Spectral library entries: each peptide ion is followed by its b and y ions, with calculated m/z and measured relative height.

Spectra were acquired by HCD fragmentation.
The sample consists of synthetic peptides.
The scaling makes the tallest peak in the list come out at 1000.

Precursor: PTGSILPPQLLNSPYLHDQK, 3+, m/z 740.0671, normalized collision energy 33
Mz 147.113; height 146; annotation y1
Mz 199.108; height 193; annotation b2
Mz 256.129; height 77; annotation b3
Mz 275.171; height 218; annotation y2
Mz 343.161; height 300; annotation b4
Mz 390.198; height 159; annotation y3
Mz 450.732; height 93; annotation y7^2
Mz 456.245; height 339; annotation b5
Mz 527.257; height 448; annotation y4
Mz 569.329; height 842; annotation b6
Mz 640.341; height 185; annotation y5
Mz 666.382; height 153; annotation b7
Mz 776.910; height 129; annotation y13^2
Mz 803.405; height 91; annotation y6
Mz 825.436; height 1000; annotation y14^2
Mz 881.978; height 42; annotation y15^2
Mz 891.493; height 507; annotation b9
Mz 900.457; height 626; annotation y7
Mz 987.489; height 317; annotation y8
Mz 1004.578; height 223; annotation b10
Mz 1010.547; height 40; annotation y18^2
Mz 1101.532; height 408; annotation y9
Mz 1214.616; height 200; annotation y10
Mz 1327.700; height 122; annotation y11
Mz 1552.812; height 76; annotation y13
Mz 1649.865; height 41; annotation y14

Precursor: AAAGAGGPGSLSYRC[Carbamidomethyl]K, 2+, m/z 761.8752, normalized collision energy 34
Mz 136.074; height 23; annotation Y immonium
Mz 143.081; height 302; annotation b2
Mz 147.113; height 72; annotation y1
Mz 214.119; height 94; annotation b3
Mz 271.140; height 433; annotation b4
Mz 307.143; height 101; annotation y2
Mz 342.177; height 86; annotation b5
Mz 399.199; height 28; annotation b6
Mz 456.220; height 46; annotation b7
Mz 463.245; height 129; annotation y3
Mz 485.742; height 18; annotation y8^2
Mz 534.269; height 494; annotation y9^2
Mz 562.779; height 262; annotation y10^2
Mz 591.290; height 354; annotation y11^2
Mz 626.308; height 171; annotation y4
Mz 626.809; height 173; annotation y12^2
Mz 655.320; height 289; annotation y13^2
Mz 690.838; height 345; annotation y14^2
Mz 697.326; height 39; annotation b10
Mz 713.340; height 413; annotation y5
Mz 726.357; height 105; annotation y15^2
Mz 826.424; height 285; annotation y6
Mz 913.456; height 203; annotation y7
Mz 970.477; height 230; annotation y8
Mz 1067.530; height 912; annotation y9
Mz 1124.552; height 494; annotation y10
Mz 1181.573; height 1000; annotation y11
Mz 1216.607; height 23; annotation b14
Mz 1252.610; height 216; annotation y12
Mz 1309.632; height 236; annotation y13
Mz 1380.669; height 118; annotation y14

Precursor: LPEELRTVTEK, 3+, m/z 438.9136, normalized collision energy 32
Mz 147.113; height 152; annotation y1
Mz 211.144; height 31; annotation b2
Mz 276.155; height 41; annotation y2
Mz 377.203; height 53; annotation y3
Mz 423.756; height 69; annotation y7^2
Mz 476.271; height 7; annotation y4
Mz 488.277; height 94; annotation y8^2
Mz 552.798; height 301; annotation y9^2
Mz 577.319; height 8; annotation y5
Mz 601.325; height 1000; annotation y10^2
Mz 733.420; height 10; annotation y6
Mz 846.504; height 26; annotation y7
Mz 975.547; height 40; annotation y8
Mz 1104.589; height 36; annotation y9

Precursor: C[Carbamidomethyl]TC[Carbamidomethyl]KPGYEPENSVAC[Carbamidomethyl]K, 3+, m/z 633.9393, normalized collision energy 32
Mz 147.113; height 161; annotation y1
Mz 262.086; height 279; annotation b2
Mz 307.143; height 381; annotation y2
Mz 352.646; height 19; annotation b6^2
Mz 378.181; height 419; annotation y3
Mz 422.116; height 154; annotation b3
Mz 434.178; height 94; annotation b7^2
Mz 452.713; height 854; annotation y8^2
Mz 477.249; height 127; annotation y4
Mz 498.699; height 160; annotation b8^2
Mz 547.226; height 38; annotation b9^2
Mz 550.211; height 70; annotation b4
Mz 564.281; height 213; annotation y5
Mz 647.264; height 20; annotation b5
Mz 675.803; height 55; annotation y12^2
Mz 678.324; height 481; annotation y6
Mz 704.285; height 55; annotation b6
Mz 739.851; height 56; annotation y13^2
Mz 807.367; height 260; annotation y7
Mz 819.866; height 84; annotation y14^2
Mz 867.349; height 125; annotation b7
Mz 870.390; height 64; annotation y15^2
Mz 904.419; height 1000; annotation y8
Mz 996.391; height 257; annotation b8
Mz 1033.462; height 73; annotation y9
Mz 1196.525; height 21; annotation y10
Mz 1253.547; height 20; annotation y11
Mz 1350.599; height 161; annotation y12

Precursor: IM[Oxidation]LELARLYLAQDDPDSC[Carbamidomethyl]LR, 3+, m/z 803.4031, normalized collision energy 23
Mz 175.119; height 56; annotation y1
Mz 261.127; height 535; annotation b2
Mz 288.203; height 20; annotation y2
Mz 374.176; height 164; annotation y6^2
Mz 374.211; height 73; annotation b3
Mz 422.241; height 25; annotation b7^2
Mz 431.690; height 49; annotation y7^2
Mz 448.234; height 20; annotation y3
Mz 478.784; height 94; annotation b8^2
Mz 503.253; height 119; annotation b4
Mz 535.266; height 93; annotation y4
Mz 553.233; height 240; annotation y9^2
Mz 560.315; height 439; annotation b9^2
Mz 588.751; height 301; annotation y10^2
Mz 616.337; height 54; annotation b5
Mz 616.857; height 372; annotation b10^2
Mz 645.293; height 170; annotation y11^2
Mz 650.293; height 57; annotation y5
Mz 652.376; height 290; annotation b11^2
Mz 687.375; height 16; annotation b6
Mz 716.405; height 337; annotation b12^2
Mz 726.825; height 28; annotation y12^2
Mz 747.345; height 707; annotation y6
Mz 773.919; height 270; annotation b13^2
Mz 831.432; height 333; annotation b14^2
Mz 861.417; height 57; annotation y14^2
Mz 862.372; height 357; annotation y7
Mz 896.936; height 197; annotation y15^2
Mz 953.478; height 226; annotation y16^2
Mz 956.560; height 90; annotation b8
Mz 977.399; height 565; annotation y8
Mz 1017.999; height 297; annotation y17^2
Mz 1074.541; height 1000; annotation y18^2
Mz 1105.458; height 316; annotation y9
Mz 1119.623; height 244; annotation b9
Mz 1148.059; height 54; annotation y19^2
Mz 1176.495; height 245; annotation y10
Mz 1232.707; height 209; annotation b10
Mz 1289.579; height 96; annotation y11
Mz 1303.744; height 172; annotation b11

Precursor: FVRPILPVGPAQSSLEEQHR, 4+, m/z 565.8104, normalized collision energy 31
Mz 175.119; height 142; annotation y1
Mz 247.144; height 15; annotation b2
Mz 307.195; height 36; annotation b5^2
Mz 312.178; height 68; annotation y2
Mz 349.664; height 17; annotation y5^2
Mz 363.737; height 89; annotation b6^2
Mz 403.245; height 65; annotation b3
Mz 406.206; height 34; annotation y6^2
Mz 412.263; height 306; annotation b7^2
Mz 427.878; height 156; annotation y11^3
Mz 440.236; height 81; annotation y3
Mz 446.885; height 33; annotation y12^3
Mz 449.723; height 16; annotation y7^2
Mz 490.308; height 37; annotation b9^2
Mz 493.239; height 58; annotation y8^2
Mz 512.258; height 195; annotation y14^3
Mz 557.268; height 156; annotation y9^2
Mz 569.279; height 177; annotation y4
Mz 592.786; height 95; annotation y10^2
Mz 613.382; height 537; annotation b5
Mz 641.313; height 370; annotation y11^2
Mz 669.823; height 779; annotation y12^2
Mz 698.322; height 229; annotation y5
Mz 719.358; height 208; annotation y13^2
Mz 726.466; height 1000; annotation b6
Mz 767.884; height 501; annotation y14^2
Mz 811.406; height 146; annotation y6
Mz 898.438; height 170; annotation y7
Mz 922.587; height 96; annotation b8
Mz 979.609; height 76; annotation b9
Mz 985.470; height 299; annotation y8
Mz 1113.528; height 78; annotation y9
Mz 1184.565; height 56; annotation y10
Mz 1338.640; height 25; annotation y12

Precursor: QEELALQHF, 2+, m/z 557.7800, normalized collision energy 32
Mz 166.086; height 397; annotation y1
Mz 258.108; height 109; annotation b2
Mz 303.145; height 1000; annotation y2
Mz 387.151; height 76; annotation b3
Mz 431.204; height 135; annotation y3
Mz 475.241; height 111; annotation b8^2
Mz 544.288; height 343; annotation y4
Mz 615.325; height 544; annotation y5
Mz 728.409; height 216; annotation y6
Mz 857.452; height 178; annotation y7
Mz 986.494; height 57; annotation y8

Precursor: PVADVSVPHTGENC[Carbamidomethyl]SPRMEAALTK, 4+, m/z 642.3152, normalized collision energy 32
Mz 147.113; height 261; annotation y1
Mz 197.128; height 542; annotation b2
Mz 248.160; height 301; annotation y2
Mz 268.166; height 215; annotation b3
Mz 361.245; height 79; annotation y3
Mz 383.193; height 270; annotation b4
Mz 451.740; height 59; annotation b9^2
Mz 482.261; height 89; annotation b5
Mz 503.319; height 47; annotation y5
Mz 552.298; height 22; annotation y10^2
Mz 569.293; height 76; annotation b6
Mz 601.282; height 144; annotation y16^3
Mz 601.953; height 52; annotation b17^3
Mz 633.633; height 618; annotation y17^3
Mz 666.656; height 45; annotation y18^3
Mz 668.361; height 36; annotation b7
Mz 689.334; height 77; annotation y12^2
Mz 695.667; height 63; annotation y19^3
Mz 728.689; height 86; annotation y20^3
Mz 736.005; height 62; annotation b21^3
Mz 765.414; height 29; annotation b8
Mz 767.032; height 100; annotation y21^3
Mz 782.366; height 203; annotation y14^2
Mz 790.711; height 310; annotation y22^3
Mz 823.734; height 90; annotation y23^3
Mz 824.375; height 185; annotation b16^2
Mz 832.890; height 360; annotation y15^2
Mz 901.420; height 188; annotation y16^2
Mz 902.426; height 119; annotation b17^2
Mz 949.946; height 1000; annotation y17^2
Mz 999.480; height 56; annotation y18^2
Mz 1042.996; height 54; annotation y19^2

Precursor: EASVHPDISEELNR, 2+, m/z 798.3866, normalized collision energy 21
Mz 175.119; height 33; annotation y1
Mz 288.119; height 28; annotation b3
Mz 387.187; height 40; annotation b4
Mz 402.246; height 37; annotation y3
Mz 524.246; height 730; annotation b5
Mz 531.289; height 37; annotation y4
Mz 605.297; height 381; annotation y10^2
Mz 654.831; height 77; annotation y11^2
Mz 698.347; height 165; annotation y12^2
Mz 733.865; height 114; annotation y13^2
Mz 736.326; height 63; annotation b7
Mz 747.363; height 74; annotation y6
Mz 849.410; height 36; annotation b8
Mz 860.447; height 67; annotation y7
Mz 975.474; height 24; annotation y8
Mz 1065.485; height 44; annotation b10
Mz 1072.527; height 1000; annotation y9
Mz 1194.527; height 36; annotation b11
Mz 1209.586; height 179; annotation y10

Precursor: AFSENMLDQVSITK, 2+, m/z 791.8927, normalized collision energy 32
Mz 147.113; height 161; annotation y1
Mz 219.113; height 431; annotation b2
Mz 248.160; height 561; annotation y2
Mz 306.145; height 205; annotation b3
Mz 361.245; height 172; annotation y3
Mz 435.187; height 35; annotation b4
Mz 448.277; height 750; annotation y4
Mz 547.345; height 238; annotation y5
Mz 549.230; height 41; annotation b5
Mz 675.404; height 309; annotation y6
Mz 680.271; height 58; annotation b6
Mz 790.430; height 866; annotation y7
Mz 903.515; height 1000; annotation y8
Mz 1034.555; height 471; annotation y9
Mz 1148.598; height 627; annotation y10
Mz 1277.641; height 157; annotation y11
Mz 1364.673; height 459; annotation y12